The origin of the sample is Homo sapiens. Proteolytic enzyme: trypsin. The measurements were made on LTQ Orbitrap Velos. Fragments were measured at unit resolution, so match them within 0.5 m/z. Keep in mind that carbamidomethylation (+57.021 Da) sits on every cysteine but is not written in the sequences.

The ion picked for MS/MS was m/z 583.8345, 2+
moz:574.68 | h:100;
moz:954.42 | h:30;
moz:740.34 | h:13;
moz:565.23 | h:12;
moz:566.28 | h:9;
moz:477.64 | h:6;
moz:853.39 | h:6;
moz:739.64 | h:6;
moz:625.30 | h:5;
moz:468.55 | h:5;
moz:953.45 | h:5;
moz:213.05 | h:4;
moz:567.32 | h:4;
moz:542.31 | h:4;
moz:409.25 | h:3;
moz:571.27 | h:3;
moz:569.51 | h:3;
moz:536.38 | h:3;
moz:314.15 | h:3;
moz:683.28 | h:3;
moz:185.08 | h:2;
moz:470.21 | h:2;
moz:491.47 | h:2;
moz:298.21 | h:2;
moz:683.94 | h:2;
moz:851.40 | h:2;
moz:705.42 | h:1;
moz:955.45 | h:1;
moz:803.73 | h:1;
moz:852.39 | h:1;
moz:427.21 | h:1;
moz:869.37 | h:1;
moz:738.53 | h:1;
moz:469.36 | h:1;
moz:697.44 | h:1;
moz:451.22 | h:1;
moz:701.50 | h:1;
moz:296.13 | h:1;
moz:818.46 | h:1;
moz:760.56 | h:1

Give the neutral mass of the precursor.
1165.654 Da; that is (m/z − 1.00728) times 2.

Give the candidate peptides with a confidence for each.
  VLTIDPTEFK[+4.0251] (confidence 99%)

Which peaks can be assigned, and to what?
625.30 is y5, 853.39 is y7, 954.42 is y8, 477.64 is y8(2+), 213.05 is b2, 314.15 is b3, 542.31 is b5, 869.37 is b8, 851.40 is b8-H2O, 185.08 is a2, 740.34 is y6 or b7, 574.68 is precursor-H2O(2+), 955.45 is y8 iso1

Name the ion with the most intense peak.
It is precursor-H2O(2+) at m/z 574.68: the whole peptide after loss of water.

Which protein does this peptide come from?
Coatomer subunit alpha (COPA, P53621), residues 589 to 598.

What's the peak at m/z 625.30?
m/z 625.30 is identified as y5, representing the last 5 residues (PTEFK), charge 1+.